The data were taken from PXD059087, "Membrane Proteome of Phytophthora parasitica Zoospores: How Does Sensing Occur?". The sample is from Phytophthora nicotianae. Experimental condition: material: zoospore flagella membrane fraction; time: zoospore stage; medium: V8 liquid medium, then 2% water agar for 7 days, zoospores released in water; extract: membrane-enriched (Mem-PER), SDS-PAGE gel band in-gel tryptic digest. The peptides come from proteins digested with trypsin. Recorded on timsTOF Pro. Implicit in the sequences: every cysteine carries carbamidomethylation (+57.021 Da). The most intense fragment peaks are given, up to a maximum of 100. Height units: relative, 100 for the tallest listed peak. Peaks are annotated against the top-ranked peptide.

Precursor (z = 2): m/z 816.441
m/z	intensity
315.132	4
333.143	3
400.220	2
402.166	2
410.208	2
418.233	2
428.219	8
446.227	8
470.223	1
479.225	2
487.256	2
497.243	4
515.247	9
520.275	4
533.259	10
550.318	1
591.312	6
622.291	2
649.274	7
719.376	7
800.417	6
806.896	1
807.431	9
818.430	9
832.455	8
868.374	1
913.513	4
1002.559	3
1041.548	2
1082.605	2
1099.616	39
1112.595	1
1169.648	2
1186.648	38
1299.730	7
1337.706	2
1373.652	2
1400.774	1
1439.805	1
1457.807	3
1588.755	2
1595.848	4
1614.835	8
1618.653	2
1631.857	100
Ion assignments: 520.28 -> y5 | 591.31 -> y6 +A | 719.38 -> y7 +Q | 832.46 -> y8 +I | 1002.56 -> y10 +GL | 1099.62 -> y11 +P | 550.32 -> y11²⁺ | 1186.65 -> y12 +S | 1299.73 -> y13 +I | 1400.77 -> y14 +T | 1457.81 -> y15 +G | 333.14 -> b4 | 446.23 -> b5 +I | 533.26 -> b6 +S | 800.42 -> b9 +PGL | 913.51 -> b10 +I | 1041.55 -> b11 +Q | 1112.60 -> b12 +A | 1082.61 -> y11-NH3 | 1439.81 -> y15-H2O | 315.13 -> b4-H2O | 428.22 -> b5-H2O | 515.25 -> b6-H2O | 418.23 -> a5 | 807.43 -> precursor-H2O²⁺ | 1631.86 -> precursor
Peptide: SSGTISPGLIQAGTTNK
Confidence: 0.99
Mods: none
Formula: C68H118N20O26
Bond coverage: 10 of 16
Order not fixed by the main ion series: G8-L9, G13-K17